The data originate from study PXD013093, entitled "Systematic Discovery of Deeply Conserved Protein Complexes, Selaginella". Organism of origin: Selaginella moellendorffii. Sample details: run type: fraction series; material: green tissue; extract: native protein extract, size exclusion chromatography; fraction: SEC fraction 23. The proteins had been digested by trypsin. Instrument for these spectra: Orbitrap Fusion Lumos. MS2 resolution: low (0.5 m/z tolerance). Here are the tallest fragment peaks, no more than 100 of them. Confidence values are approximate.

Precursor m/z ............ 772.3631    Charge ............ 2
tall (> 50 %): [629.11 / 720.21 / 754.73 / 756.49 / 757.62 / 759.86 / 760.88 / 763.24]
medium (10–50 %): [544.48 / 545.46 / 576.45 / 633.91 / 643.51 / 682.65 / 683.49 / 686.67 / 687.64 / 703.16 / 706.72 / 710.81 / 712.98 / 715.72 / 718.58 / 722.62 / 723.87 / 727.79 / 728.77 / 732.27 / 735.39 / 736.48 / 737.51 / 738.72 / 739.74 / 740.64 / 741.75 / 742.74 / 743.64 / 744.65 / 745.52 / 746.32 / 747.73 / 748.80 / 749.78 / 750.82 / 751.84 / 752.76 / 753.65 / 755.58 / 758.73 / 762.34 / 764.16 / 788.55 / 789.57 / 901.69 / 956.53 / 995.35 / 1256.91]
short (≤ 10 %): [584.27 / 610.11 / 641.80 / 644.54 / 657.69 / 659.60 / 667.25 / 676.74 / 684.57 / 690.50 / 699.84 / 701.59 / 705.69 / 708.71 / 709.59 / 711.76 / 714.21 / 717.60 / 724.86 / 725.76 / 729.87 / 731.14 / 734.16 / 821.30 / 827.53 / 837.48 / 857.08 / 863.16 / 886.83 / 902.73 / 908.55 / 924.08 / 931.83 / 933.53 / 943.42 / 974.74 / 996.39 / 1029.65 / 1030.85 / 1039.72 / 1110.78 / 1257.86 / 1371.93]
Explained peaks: y6 576.45 | y8 +PD 788.55 | y9 +L 901.69 | y12 +PEE 1256.91 | y12 2+ 629.11 | y13 +D 1371.93 | y13 2+ 686.67 | b6 643.51 | b7 +L 756.49 | b10 +PDA 1039.72 | b11 +A 1110.78 | b14 2+ +KAE 720.21 | prec-H2O 2+ 763.24 | b6 isotope 644.54 | y8 isotope 789.57 | y9 isotope 902.73 | y12 isotope 1257.86
Best match: TADPEELPDAAKAES (prob. 0.98)
Modifications: none | Elemental formula: C64H102N16O28 | Calculated monoisotopic mass: 1542.7049 Da | Precursor error: +4.3 ppm | Precursor neutral mass: 1542.712 Da | Stretches of unproven order: T1-A2, P4-E6, P8-D9, K12-E14